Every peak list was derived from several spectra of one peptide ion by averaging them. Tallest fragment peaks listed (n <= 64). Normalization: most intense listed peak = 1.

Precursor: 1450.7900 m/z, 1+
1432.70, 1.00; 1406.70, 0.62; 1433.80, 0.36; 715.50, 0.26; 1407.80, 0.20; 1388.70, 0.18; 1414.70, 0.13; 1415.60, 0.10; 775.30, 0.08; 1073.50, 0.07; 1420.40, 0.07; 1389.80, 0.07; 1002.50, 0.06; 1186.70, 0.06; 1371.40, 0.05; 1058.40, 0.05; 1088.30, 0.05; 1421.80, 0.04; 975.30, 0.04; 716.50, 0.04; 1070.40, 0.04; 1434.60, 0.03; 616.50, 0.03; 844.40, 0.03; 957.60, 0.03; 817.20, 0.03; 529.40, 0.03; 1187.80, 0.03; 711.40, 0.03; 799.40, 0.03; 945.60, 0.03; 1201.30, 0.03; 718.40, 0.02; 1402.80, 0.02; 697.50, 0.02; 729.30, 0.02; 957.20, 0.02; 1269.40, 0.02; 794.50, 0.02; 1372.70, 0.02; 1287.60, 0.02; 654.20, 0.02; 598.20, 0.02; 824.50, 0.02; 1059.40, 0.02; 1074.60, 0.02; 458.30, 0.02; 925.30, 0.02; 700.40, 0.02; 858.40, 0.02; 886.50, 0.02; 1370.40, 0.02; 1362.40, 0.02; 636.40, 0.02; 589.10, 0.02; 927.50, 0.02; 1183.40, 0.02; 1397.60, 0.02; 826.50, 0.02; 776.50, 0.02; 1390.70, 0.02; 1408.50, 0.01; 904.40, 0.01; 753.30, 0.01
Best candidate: YTLAGTEVSALLGR
Probability correct: 0.99
Molecular formula: C64H107N17O21; Monoisotopic mass: 1449.7827 Da; Explained intensity: 29%; Backbone bonds with an ion: 1 of 13; From protein: ATP synthase subunit beta (atpD, P0ABB4); Protein positions: 248-261; Taxon: Escherichia coli; Order taken from the database: Y1-E7, V8-R14
Ions assigned:
715.50	y7
1432.70	precursor-H2O
716.50	y7 iso1

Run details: In terms of species, the sample is from Escherichia coli. The peptide ions were fragmented by CID. Fragment tolerance: 0.5 m/z.